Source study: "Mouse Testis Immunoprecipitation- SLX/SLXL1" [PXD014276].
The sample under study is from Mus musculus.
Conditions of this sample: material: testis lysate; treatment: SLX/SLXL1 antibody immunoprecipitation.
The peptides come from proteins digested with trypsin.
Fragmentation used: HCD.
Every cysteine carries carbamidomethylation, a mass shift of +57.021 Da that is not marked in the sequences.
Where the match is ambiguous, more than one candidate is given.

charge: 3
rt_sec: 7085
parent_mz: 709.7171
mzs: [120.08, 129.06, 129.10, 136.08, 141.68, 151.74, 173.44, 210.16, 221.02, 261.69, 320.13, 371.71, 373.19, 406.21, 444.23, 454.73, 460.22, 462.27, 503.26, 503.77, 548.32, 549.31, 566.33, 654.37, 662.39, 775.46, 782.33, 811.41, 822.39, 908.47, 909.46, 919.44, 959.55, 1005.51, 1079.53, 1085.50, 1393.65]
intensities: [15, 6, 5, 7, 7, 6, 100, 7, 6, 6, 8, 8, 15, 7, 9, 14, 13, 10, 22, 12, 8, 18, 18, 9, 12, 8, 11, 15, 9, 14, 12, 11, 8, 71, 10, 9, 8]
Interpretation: QQVPIPFQALPPPLSSHDR (0.60)
Fragment matches: imm. F = 120.08 | PFQ internal = 373.19 | y7^2+ = 406.21 | PFQA internal = 444.23 | y8^2+ = 454.73 | y9^2+ = 503.26 | b5-18 = 548.32 | b5-17 = 549.31 | b5 = 566.33 | y7 = 811.41 | y8 = 908.47 | y9 = 1005.51